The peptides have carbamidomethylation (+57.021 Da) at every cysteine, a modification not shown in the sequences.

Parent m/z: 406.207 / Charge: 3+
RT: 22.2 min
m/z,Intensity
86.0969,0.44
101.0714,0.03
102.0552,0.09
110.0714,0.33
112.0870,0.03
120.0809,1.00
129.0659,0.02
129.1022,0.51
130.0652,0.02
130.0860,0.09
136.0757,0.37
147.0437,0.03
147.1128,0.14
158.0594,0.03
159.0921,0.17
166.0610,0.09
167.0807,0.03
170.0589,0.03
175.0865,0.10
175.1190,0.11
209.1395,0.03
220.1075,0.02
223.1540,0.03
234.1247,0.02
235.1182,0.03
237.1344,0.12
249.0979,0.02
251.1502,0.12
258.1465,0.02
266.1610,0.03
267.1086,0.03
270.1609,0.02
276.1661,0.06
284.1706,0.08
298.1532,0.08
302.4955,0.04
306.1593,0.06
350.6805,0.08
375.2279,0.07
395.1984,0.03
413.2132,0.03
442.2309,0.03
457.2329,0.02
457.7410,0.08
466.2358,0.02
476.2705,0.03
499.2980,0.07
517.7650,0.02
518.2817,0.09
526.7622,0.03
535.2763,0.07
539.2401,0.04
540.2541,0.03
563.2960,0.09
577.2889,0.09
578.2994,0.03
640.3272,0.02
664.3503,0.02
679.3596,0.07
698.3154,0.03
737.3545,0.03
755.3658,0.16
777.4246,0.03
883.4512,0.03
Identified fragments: 147.11 = y1 | 284.17 = y2 | 413.21 = y3 | 755.37 = y6 | 883.45 = y7 | 442.23 = y7++ | 535.28 = y8++ | 129.10 = y1-H2O | 130.09 = y1-NH3 | 266.16 = y2-H2O | 737.35 = y6-H2O | 526.76 = y8-NH3++ | 306.16 = a2 | 267.11 = internal Q(+0.98)H | 86.10 = immonium L/I | 110.07 = immonium H | 120.08 = immonium F | 159.09 = immonium W
Possible identities: {"FWKDNLQ(+0.98)HK": 0.85}
Modified residues: deamidation on Q7
Calculated mass: 1215.6037 Da
Bonds covered: 6 of 8
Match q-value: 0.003
Organism: Homo sapiens
Observed mass: 1215.599 Da
Order not fixed by the main ion series: D4-L6

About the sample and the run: The biological source of the sample is Homo sapiens. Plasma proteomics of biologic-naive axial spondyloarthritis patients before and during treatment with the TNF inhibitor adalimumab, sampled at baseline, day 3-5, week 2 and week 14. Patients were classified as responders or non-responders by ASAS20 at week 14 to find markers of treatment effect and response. Sample conditions: material: depleted plasma; time: baseline; treatment: none (pre-treatment); clinical group: axial spondyloarthritis, responder. Protease: trypsin. Data acquired on Q Exactive HF.